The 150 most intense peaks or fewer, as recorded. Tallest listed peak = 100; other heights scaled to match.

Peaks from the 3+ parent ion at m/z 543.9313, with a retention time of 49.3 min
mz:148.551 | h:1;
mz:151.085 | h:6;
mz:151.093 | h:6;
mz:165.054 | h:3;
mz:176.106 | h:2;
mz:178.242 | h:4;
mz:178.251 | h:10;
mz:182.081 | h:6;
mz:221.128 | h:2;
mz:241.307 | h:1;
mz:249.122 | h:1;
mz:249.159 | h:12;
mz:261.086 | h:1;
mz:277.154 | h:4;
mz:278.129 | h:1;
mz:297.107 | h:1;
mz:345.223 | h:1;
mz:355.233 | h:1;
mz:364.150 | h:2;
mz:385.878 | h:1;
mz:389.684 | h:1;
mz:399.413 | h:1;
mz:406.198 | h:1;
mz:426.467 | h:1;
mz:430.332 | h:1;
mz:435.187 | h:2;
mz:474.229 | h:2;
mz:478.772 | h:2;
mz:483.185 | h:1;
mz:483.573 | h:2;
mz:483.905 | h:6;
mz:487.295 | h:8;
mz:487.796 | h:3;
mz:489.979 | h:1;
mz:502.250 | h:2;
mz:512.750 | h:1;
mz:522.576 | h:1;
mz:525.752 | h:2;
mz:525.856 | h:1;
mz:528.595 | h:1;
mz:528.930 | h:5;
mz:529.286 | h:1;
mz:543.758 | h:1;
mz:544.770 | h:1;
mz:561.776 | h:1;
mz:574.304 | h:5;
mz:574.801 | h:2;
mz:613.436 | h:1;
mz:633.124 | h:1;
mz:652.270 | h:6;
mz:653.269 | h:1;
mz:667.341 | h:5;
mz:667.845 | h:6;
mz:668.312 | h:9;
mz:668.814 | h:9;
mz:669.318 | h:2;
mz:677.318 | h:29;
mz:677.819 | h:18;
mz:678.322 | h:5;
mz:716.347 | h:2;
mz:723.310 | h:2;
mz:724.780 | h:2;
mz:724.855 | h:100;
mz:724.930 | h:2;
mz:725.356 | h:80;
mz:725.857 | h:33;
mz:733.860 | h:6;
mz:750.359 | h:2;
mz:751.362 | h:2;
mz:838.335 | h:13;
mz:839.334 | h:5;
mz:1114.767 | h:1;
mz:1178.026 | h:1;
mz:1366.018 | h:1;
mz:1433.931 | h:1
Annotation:
182.081	y1
297.107	y2
483.185	y3
677.318	y10++
733.860	y11++
277.154	b2
406.198	b3
574.304	b9++
667.341	b10++
724.855	b11++
668.312	y10-H2O++
716.347	b11-NH3++
249.159	a2
574.801	b9++ M+1
667.845	b10++ M+1
668.814	y10-H2O++ M+1
669.318	y10-H2O++ M+2
677.819	y10++ M+1
678.322	y10++ M+2
725.356	b11++ M+1
725.857	b11++ M+2
Possible identities:
1. YLEEKKQVEWDY (99%)
Modified residues: none | Chemical formula: C76H108N16O24 | Precursor error: -0.1 ppm | Intensity explained: 72% | Cleavages seen: 6 of 11 | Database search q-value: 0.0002 | Protein's organism: Homo sapiens

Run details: The material is from Homo sapiens. Sample details: material: CD34-enriched hematopoietic progenitor cells from mobilized blood; clinical group: benign (no hematological malignancy); extract: HLA class I peptides (W6/32 immunoaffinity); method: nano-LC-MS/MS, Orbitrap Fusion Lumos, CID, positive. Digestion protocol: none (no protease). Ion dissociation was performed by CID.